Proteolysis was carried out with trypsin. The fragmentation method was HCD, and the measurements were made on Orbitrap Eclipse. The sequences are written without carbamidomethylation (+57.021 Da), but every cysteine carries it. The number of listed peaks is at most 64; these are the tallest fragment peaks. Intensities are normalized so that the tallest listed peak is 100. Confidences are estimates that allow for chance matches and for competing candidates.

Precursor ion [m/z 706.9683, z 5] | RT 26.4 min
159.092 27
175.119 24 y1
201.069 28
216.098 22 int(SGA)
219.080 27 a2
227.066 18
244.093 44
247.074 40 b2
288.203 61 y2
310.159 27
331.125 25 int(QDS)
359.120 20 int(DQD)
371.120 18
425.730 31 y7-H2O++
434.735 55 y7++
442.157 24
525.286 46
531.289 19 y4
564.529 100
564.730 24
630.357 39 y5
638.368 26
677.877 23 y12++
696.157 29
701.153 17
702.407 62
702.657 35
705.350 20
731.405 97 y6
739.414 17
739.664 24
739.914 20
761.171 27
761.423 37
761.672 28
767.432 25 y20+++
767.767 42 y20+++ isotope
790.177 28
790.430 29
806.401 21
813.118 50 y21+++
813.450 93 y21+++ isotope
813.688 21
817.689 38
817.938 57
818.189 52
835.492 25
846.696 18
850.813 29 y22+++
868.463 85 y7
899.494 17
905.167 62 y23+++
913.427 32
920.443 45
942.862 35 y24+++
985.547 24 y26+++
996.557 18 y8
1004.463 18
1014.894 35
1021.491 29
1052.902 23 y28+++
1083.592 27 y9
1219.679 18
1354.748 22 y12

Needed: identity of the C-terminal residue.
The residue is arginine (R).

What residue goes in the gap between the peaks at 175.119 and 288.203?
Gap 113.084: leucine or isoleucine (L/I), residue mass 113.084.

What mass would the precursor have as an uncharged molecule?
From (m/z − 1.00728) × 5 we get 3529.805 Da.

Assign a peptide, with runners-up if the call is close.
1. MDQDSGAIYLHSVYRNVKVTGISKHTVNELR: 99%

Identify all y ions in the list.
y1, y2, y4, y5, y6, y7, y8, y9, y12, y20, y21, y22, y23, y24, y26 and y28.